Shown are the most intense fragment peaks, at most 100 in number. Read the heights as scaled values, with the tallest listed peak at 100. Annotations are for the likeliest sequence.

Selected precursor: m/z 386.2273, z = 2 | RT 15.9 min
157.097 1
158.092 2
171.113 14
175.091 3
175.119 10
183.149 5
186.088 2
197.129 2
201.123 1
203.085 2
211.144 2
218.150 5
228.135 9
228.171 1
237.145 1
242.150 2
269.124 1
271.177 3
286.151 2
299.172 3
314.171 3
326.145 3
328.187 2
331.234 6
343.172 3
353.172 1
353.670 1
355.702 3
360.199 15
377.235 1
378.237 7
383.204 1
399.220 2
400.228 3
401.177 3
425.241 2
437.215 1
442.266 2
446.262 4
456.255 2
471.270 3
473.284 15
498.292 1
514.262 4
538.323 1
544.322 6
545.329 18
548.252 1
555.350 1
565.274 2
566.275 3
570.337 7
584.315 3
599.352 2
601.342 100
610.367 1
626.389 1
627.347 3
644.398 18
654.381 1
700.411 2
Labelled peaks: 175.119 [y1 +R], 360.199 [y3 +GQ], 473.284 [y4 +I], 237.145 [y4 2+], 544.322 [y5 +A], 601.342 [y6 +G], 700.411 [y7 +V], 171.113 [b2 +AV], 228.135 [b3 +G], 299.172 [b4 +A], 158.092 [y1-NH3], 286.151 [y2-NH3], 343.172 [y3-NH3], 456.255 [y4-NH3], 584.315 [y6-NH3], 271.177 [a4], 157.097 [internal VG], 186.088 [internal GQ], 242.150 [internal GAI]
Top candidate: AVGAIGQR (99%)
Mods: none | Chemical formula: C32H58N12O10 | Error: +0.2 ppm | Explained intensity: 58% | Bonds covered: 6 of 7 | From protein: Large ribosomal subunit protein uL3 (rplC, O66431) | Location: 144-151 | Taxon: Aquifex aeolicus
Probable co-eluting peptide: KVVDLAK [z=2] - 218.150 [y2], 228.171 [b2], 331.234 [y3], 442.266 [b4], 446.262 [y4], 545.329 [y5], 555.350 [b5], 626.389 [b6], 644.398 [y6]

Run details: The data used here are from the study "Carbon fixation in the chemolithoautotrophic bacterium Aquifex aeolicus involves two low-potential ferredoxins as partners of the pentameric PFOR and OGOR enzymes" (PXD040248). The sample under study is from Aquifex aeolicus. Sample conditions: strain: VF5; material: cells; medium: SME mineral medium with thiosulfate under H2/CO2; time: late exponential phase; extract: total protein extract (5% SDS), S-Trap digestion. The proteins underwent trypsin digestion. These are HCD spectra acquired on Q Exactive.